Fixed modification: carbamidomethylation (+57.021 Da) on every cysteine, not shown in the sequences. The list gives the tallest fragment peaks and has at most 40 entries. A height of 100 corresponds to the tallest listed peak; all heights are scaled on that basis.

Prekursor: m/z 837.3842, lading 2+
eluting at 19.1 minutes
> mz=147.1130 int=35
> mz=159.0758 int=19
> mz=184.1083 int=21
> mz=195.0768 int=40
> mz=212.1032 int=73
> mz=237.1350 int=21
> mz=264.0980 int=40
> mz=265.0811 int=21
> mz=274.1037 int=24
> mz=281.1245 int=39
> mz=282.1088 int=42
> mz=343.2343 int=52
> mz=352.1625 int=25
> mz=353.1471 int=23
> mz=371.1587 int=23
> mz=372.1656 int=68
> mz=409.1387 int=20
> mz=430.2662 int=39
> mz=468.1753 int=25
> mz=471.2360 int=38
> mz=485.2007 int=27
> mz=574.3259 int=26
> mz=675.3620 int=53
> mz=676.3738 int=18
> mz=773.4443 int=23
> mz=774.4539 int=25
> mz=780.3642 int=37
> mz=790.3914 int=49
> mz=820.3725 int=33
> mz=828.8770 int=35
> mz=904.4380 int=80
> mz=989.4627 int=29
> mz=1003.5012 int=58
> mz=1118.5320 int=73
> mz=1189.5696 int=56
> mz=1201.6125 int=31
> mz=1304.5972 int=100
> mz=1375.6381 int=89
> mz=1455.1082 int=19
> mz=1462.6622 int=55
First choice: NPSADADVNDTGSSPVK 99%
Modified residues: none; Mass error: -0.1 ppm; Explained intensity: 76%; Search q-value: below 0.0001; Precursor neutral mass: 1672.754 Da; Residues whose order the peaks leave open: G12-S13, P15-V16
Ions assigned:
> mz=147.1130 int=35 "y1"
> mz=159.0758 int=19 "internal SA"
> mz=184.1083 int=21 "a2"
> mz=195.0768 int=40 "b2-NH3"
> mz=212.1032 int=73 "b2"
> mz=237.1350 int=21 "?"
> mz=264.0980 int=40 "?"
> mz=265.0811 int=21 "?"
> mz=274.1037 int=24 "internal SAD"
> mz=281.1245 int=39 "b3-H2O"
> mz=282.1088 int=42 "b3-NH3"
> mz=343.2343 int=52 "y3"
> mz=352.1625 int=25 "b4-H2O"
> mz=353.1471 int=23 "b4-NH3"
> mz=371.1587 int=23 "internal PSAD"
> mz=372.1656 int=68 "?"
> mz=409.1387 int=20 "?"
> mz=430.2662 int=39 "y4"
> mz=468.1753 int=25 "b5-NH3"
> mz=471.2360 int=38 "?"
> mz=485.2007 int=27 "b5"
> mz=574.3259 int=26 "y6"
> mz=675.3620 int=53 "y7"
> mz=676.3738 int=18 "?"
> mz=773.4443 int=23 "?"
> mz=774.4539 int=25 "?"
> mz=780.3642 int=37 "y16^2"
> mz=790.3914 int=49 "y8"
> mz=820.3725 int=33 "?"
> mz=828.8770 int=35 "precursor-NH3^2"
> mz=904.4380 int=80 "y9"
> mz=989.4627 int=29 "?"
> mz=1003.5012 int=58 "y10"
> mz=1118.5320 int=73 "y11"
> mz=1189.5696 int=56 "y12"
> mz=1201.6125 int=31 "?"
> mz=1304.5972 int=100 "y13"
> mz=1375.6381 int=89 "y14"
> mz=1455.1082 int=19 "?"
> mz=1462.6622 int=55 "y15"
Another precursor seems to contribute: YAHVIVAGEGAAGNNTK, charge 2, m/z 836.43; its peaks: b3 372.1656, b4 471.2360, y11 989.4627, y13 1201.6125

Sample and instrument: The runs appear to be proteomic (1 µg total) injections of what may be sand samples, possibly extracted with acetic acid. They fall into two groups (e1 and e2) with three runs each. Protease used: trypsin. The spectra were recorded with HCD fragmentation.